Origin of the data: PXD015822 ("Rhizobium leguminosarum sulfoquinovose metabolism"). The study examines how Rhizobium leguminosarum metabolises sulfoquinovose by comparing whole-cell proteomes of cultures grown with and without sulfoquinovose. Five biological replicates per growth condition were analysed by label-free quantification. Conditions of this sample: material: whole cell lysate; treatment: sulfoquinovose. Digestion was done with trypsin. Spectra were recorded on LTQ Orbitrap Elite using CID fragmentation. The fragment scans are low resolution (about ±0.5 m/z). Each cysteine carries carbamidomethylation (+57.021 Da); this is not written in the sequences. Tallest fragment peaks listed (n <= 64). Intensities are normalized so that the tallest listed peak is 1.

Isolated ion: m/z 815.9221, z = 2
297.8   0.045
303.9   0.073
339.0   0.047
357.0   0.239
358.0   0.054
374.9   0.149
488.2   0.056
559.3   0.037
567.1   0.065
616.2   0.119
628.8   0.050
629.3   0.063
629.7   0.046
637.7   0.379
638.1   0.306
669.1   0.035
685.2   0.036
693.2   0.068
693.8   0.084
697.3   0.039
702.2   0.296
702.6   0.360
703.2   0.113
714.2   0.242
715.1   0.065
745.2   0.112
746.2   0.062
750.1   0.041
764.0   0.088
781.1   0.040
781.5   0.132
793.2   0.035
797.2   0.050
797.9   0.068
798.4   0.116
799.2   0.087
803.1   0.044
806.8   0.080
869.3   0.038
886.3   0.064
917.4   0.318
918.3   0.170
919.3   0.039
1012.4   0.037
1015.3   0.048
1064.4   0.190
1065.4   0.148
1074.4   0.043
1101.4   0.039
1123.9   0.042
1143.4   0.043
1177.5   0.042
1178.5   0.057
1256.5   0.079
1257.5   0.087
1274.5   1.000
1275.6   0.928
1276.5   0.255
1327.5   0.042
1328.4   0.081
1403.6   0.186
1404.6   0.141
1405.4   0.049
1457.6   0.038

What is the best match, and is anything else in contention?
NIEPLFTAEQIAER
Confidence: 99%

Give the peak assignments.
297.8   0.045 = n/a
303.9   0.073 = y2
339.0   0.047 = b3-H2O
357.0   0.239 = b3
358.0   0.054 = n/a
374.9   0.149 = y3
488.2   0.056 = y4
559.3   0.037 = n/a
567.1   0.065 = b5
616.2   0.119 = y5
628.8   0.050 = n/a
629.3   0.063 = n/a
629.7   0.046 = n/a
637.7   0.379 = y11^2
638.1   0.306 = n/a
669.1   0.035 = n/a
685.2   0.036 = n/a
693.2   0.068 = y12-H2O^2
693.8   0.084 = n/a
697.3   0.039 = b6-NH3
702.2   0.296 = n/a
702.6   0.360 = y12^2
703.2   0.113 = n/a
714.2   0.242 = b6
715.1   0.065 = b6 M+1
745.2   0.112 = y6
746.2   0.062 = y6 M+1
750.1   0.041 = n/a
764.0   0.088 = n/a
781.1   0.040 = n/a
781.5   0.132 = n/a
793.2   0.035 = n/a
797.2   0.050 = b7-H2O
797.9   0.068 = n/a
798.4   0.116 = b7-NH3 or y7-H2O
799.2   0.087 = n/a
803.1   0.044 = n/a
806.8   0.080 = parent-H2O^2
869.3   0.038 = b8-NH3
886.3   0.064 = b8
917.4   0.318 = y8
918.3   0.170 = y8 M+1
919.3   0.039 = n/a
1012.4   0.037 = n/a
1015.3   0.048 = b9
1064.4   0.190 = y9
1065.4   0.148 = y9 M+1
1074.4   0.043 = n/a
1101.4   0.039 = n/a
1123.9   0.042 = n/a
1143.4   0.043 = b10
1177.5   0.042 = y10
1178.5   0.057 = n/a
1256.5   0.079 = n/a
1257.5   0.087 = y11-NH3
1274.5   1.000 = y11
1275.6   0.928 = y11 M+1
1276.5   0.255 = n/a
1327.5   0.042 = b12
1328.4   0.081 = n/a
1403.6   0.186 = y12
1404.6   0.141 = y12 M+1
1405.4   0.049 = n/a
1457.6   0.038 = n/a

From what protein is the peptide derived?
Hypoxanthine phosphoribosyltransferase (hpt, A0A154IMX9, Rhizobium leguminosarum), residues 8 to 21; it is shared, with other genes numbering 1.

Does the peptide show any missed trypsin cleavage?
Zero.

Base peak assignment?
The peak at m/z 1274.5 belongs to y11, i.e. the last 11 residues (PLFTAEQIAER), charge 1+.

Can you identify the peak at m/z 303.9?
The ion y2 gives the peak at m/z 303.9; it corresponds to the last 2 residues (ER), charge 1+.